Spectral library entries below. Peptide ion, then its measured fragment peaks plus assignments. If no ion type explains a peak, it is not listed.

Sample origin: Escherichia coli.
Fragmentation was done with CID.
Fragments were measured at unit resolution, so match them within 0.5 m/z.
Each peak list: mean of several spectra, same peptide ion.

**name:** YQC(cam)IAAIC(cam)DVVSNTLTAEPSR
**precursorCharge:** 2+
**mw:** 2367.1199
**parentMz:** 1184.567
	m/z: 1993.80 int: 10 label: b_18-NH3 isotope
	m/z: 1992.80 int: 8 label: b_18-NH3
	m/z: 1991.90 int: 5 label: b_18-H2O
	m/z: 1880.80 int: 8 label: b_17
	m/z: 1863.80 int: 7 label: b_17-NH3
	m/z: 1809.70 int: 6 label: b_16
	m/z: 1803.70 int: 10 label: y_17
	m/z: 1733.80 int: 16 label: y_16 isotope
	m/z: 1732.80 int: 15 label: y_16
	m/z: 1708.80 int: 5 label: b_15
	m/z: 1691.80 int: 7 label: b_15-NH3
	m/z: 1662.80 int: 25 label: y_15 isotope
	m/z: 1661.80 int: 22 label: y_15
	m/z: 1549.70 int: 59 label: y_14 isotope
	m/z: 1548.50 int: 65 label: y_14
	m/z: 1531.70 int: 17 label: y_14-NH3
	m/z: 1389.60 int: 12 label: y_13 isotope
	m/z: 1388.70 int: 17 label: y_13
	m/z: 1380.70 int: 5 label: b_12
	m/z: 1294.50 int: 7 label: b_11 isotope
	m/z: 1293.50 int: 10 label: b_11
	m/z: 1274.50 int: 8 label: y_12 isotope
	m/z: 1273.50 int: 16 label: y_12
	m/z: 1157.60 int: 6 label: y_11-NH3
	m/z: 1076.50 int: 38 label: y_10 isotope
	m/z: 1075.50 int: 100 label: y_10
	m/z: 1057.50 int: 6 label: y_10-H2O
	m/z: 989.50 int: 7 label: y_9 isotope
	m/z: 988.50 int: 22 label: y_9
	m/z: 874.60 int: 13 label: y_8
	m/z: 820.50 int: 10 label: b_7
	m/z: 803.50 int: 8 label: b_7-NH3
	m/z: 773.40 int: 11 label: y_7
	m/z: 707.50 int: 11 label: b_6
	m/z: 661.30 int: 8 label: y_6 isotope
	m/z: 660.40 int: 25 label: y_6
	m/z: 559.30 int: 14 label: y_5
	m/z: 489.20 int: 5 label: y_4 isotope
	m/z: 488.40 int: 15 label: y_4
	m/z: 359.40 int: 14 label: y_3
Assignment confidence: 0.99

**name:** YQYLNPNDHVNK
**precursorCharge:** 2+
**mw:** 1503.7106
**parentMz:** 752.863
	m/z: 1359.20 int: 4 label: b_11 isotope
	m/z: 1358.30 int: 4 label: b_11
	m/z: 1245.30 int: 9 label: b_10 isotope
	m/z: 1244.30 int: 13 label: b_10
	m/z: 1214.30 int: 23 label: y_10 isotope
	m/z: 1213.30 int: 38 label: y_10
	m/z: 1195.30 int: 3 label: y_10-H2O
	m/z: 1145.20 int: 5 label: b_9
	m/z: 1051.30 int: 13 label: y_9 isotope
	m/z: 1050.30 int: 24 label: y_9
	m/z: 1009.10 int: 3 label: b_8 isotope
	m/z: 1008.20 int: 6 label: b_8
	m/z: 938.30 int: 28 label: y_8 isotope
	m/z: 937.30 int: 63 label: y_8
	m/z: 921.30 int: 4 label: y_8-NH3 isotope
	m/z: 920.30 int: 10 label: y_8-NH3
	m/z: 919.20 int: 6 label: y_8-H2O
	m/z: 824.20 int: 39 label: y_7 isotope
	m/z: 823.30 int: 100 label: y_7
	m/z: 805.30 int: 11 label: y_7-H2O
	m/z: 744.10 int: 43 label: precursor-H2O++
	m/z: 726.40 int: 8 label: y_6
	m/z: 683.20 int: 7 label: b_5 isotope
	m/z: 682.10 int: 19 label: b_5
	m/z: 666.20 int: 6 label: b_5-NH3 isotope
	m/z: 665.20 int: 16 label: b_5-NH3
	m/z: 664.30 int: 3 label: b_5-H2O
	m/z: 612.20 int: 4 label: y_5
	m/z: 607.40 int: 31 label: y_10++
	m/z: 568.10 int: 10 label: b_4
	m/z: 540.10 int: 5 label: a_4
	m/z: 498.30 int: 3 label: y_4 isotope
	m/z: 497.20 int: 16 label: y_4
	m/z: 456.10 int: 6 label: b_3 isotope
	m/z: 455.10 int: 27 label: b_3
	m/z: 360.20 int: 4 label: y_3
	m/z: 292.00 int: 29 label: b_2
	m/z: 275.10 int: 7 label: b_2-NH3
	m/z: 261.10 int: 6 label: y_2
Assignment confidence: 0.99

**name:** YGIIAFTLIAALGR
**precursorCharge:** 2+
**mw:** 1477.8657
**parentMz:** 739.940
	m/z: 1248.70 int: 20 label: b_12 isotope
	m/z: 1247.60 int: 27 label: b_12
	m/z: 1146.60 int: 24 label: y_11 isotope
	m/z: 1145.60 int: 41 label: y_11
	m/z: 1135.60 int: 14 label: b_11 isotope
	m/z: 1134.50 int: 26 label: b_11
	m/z: 1064.60 int: 35 label: b_10 isotope
	m/z: 1063.60 int: 54 label: b_10
	m/z: 1045.60 int: 11 label: b_10-H2O
	m/z: 1033.60 int: 44 label: y_10 isotope
	m/z: 1032.60 int: 87 label: y_10
	m/z: 1014.60 int: 12 label: y_10-H2O
	m/z: 993.50 int: 18 label: b_9 isotope
	m/z: 992.60 int: 32 label: b_9
	m/z: 962.60 int: 55 label: y_9 isotope
	m/z: 961.60 int: 100 label: y_9
	m/z: 943.60 int: 10 label: y_9-H2O
	m/z: 880.50 int: 15 label: b_8 isotope
	m/z: 879.50 int: 39 label: b_8
	m/z: 861.60 int: 27 label: b_8-H2O
	m/z: 815.60 int: 29 label: y_8 isotope
	m/z: 814.60 int: 81 label: y_8
	m/z: 766.30 int: 10 label: b_7
	m/z: 748.50 int: 12 label: b_7-H2O
	m/z: 714.50 int: 19 label: y_7 isotope
	m/z: 713.40 int: 48 label: y_7
	m/z: 665.50 int: 19 label: b_6
	m/z: 601.40 int: 22 label: y_6 isotope
	m/z: 600.50 int: 78 label: y_6
	m/z: 518.30 int: 15 label: b_5
	m/z: 490.30 int: 16 label: a_5
	m/z: 488.40 int: 15 label: y_5 isotope
	m/z: 487.30 int: 57 label: y_5
	m/z: 419.40 int: 11 label: a_4
	m/z: 417.30 int: 11 label: y_4 isotope
	m/z: 416.40 int: 53 label: y_4
	m/z: 345.30 int: 12 label: y_3
	m/z: 334.30 int: 15 label: b_3
	m/z: 232.20 int: 10 label: y_2
Assignment confidence: 0.99

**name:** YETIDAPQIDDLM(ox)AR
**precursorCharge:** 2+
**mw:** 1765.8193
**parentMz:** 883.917
	m/z: 1260.50 int: 23 label: y_11
	m/z: 1145.50 int: 24 label: y_10
	m/z: 1075.50 int: 41 label: y_9 isotope
	m/z: 1074.50 int: 100 label: y_9
	m/z: 1057.50 int: 2 label: y_9-NH3
	m/z: 1056.50 int: 2 label: y_9-H2O
	m/z: 1031.50 int: 3 label: b_9
	m/z: 1013.40 int: 3 label: b_9-H2O
	m/z: 977.50 int: 3 label: y_8
	m/z: 850.50 int: 3 label: y_7 isotope
	m/z: 849.40 int: 7 label: y_7
	m/z: 736.30 int: 15 label: y_6
	m/z: 694.20 int: 2 label: b_6 isotope
	m/z: 693.30 int: 6 label: b_6
	m/z: 675.30 int: 17 label: b_6-H2O
	m/z: 621.30 int: 5 label: y_5
	m/z: 573.30 int: 2 label: y_10++
	m/z: 537.70 int: 4 label: y_9++
	m/z: 506.20 int: 3 label: y_4
	m/z: 394.20 int: 3 label: b_3
	m/z: 293.20 int: 2 label: b_2
Assignment confidence: 0.99